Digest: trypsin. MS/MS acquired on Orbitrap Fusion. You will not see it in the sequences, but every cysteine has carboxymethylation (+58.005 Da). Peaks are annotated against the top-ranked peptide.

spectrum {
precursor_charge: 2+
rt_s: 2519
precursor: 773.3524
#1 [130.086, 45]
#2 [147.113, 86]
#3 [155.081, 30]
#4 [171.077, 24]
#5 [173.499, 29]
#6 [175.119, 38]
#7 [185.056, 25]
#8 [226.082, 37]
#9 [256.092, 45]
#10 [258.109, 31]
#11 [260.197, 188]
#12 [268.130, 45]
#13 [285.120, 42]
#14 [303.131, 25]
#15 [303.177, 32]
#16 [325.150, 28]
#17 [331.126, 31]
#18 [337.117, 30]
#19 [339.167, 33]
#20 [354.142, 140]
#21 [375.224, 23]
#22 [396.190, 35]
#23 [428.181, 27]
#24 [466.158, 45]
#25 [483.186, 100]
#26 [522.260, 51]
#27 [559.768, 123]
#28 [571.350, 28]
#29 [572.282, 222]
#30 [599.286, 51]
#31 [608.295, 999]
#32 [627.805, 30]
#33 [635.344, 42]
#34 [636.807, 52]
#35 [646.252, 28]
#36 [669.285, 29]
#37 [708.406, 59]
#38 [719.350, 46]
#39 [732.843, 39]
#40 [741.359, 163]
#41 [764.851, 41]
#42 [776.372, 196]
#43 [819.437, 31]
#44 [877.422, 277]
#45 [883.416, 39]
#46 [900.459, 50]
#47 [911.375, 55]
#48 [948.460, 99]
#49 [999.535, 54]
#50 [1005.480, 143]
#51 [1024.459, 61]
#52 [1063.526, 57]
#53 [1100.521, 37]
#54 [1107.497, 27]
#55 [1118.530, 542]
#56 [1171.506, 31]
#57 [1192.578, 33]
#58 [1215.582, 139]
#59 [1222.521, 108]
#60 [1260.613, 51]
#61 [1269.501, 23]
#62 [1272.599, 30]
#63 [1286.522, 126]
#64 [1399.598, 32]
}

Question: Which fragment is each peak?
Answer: {"y1 +K": 147.113, "y2 +I": 260.197, "y3 +D": 375.224, "y4 +M[Oxidation]": 522.260, "y5 +L": 635.344, "y7 +QH": 900.459, "y8 +Y": 1063.526, "y9 +E": 1192.578, "b2 +[Gln->pyro-Glu]-QN": 226.082, "b3 +Q": 354.142, "b4 +E": 483.186, "b5 +Y": 646.252, "b7 +QH": 911.375, "b8 +L": 1024.459, "b9 +M[Oxidation]": 1171.506, "b10 +D": 1286.522, "b11 +I": 1399.598, "y1-NH3": 130.086, "y5-CH4SO": 571.350, "y6-CH4SO": 708.406, "y8-CH4SO": 999.535, "b3-NH3": 337.117, "b4-NH3": 466.158, "b10-CH4SO": 1222.521, "b10-NH3": 1269.501, "precursor-CH4SO++": 741.359, "precursor-NH3++": 764.851}

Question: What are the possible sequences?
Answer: [Gln->pyro-Glu]-QNQEYQHLM[Oxidation]DIK (confidence 99%)

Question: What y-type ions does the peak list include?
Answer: y1, y2, y3, y4, y5, y7, y8 and y9.

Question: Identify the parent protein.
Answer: Keratin, type I cytoskeletal 19 (A0A480NN13), residues 367 to 378 (shared; other genes: 4).

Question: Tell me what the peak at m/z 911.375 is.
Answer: The ion at m/z 911.375 is b7, corresponding to the first 7 residues (QNQEYQH), charge 1+.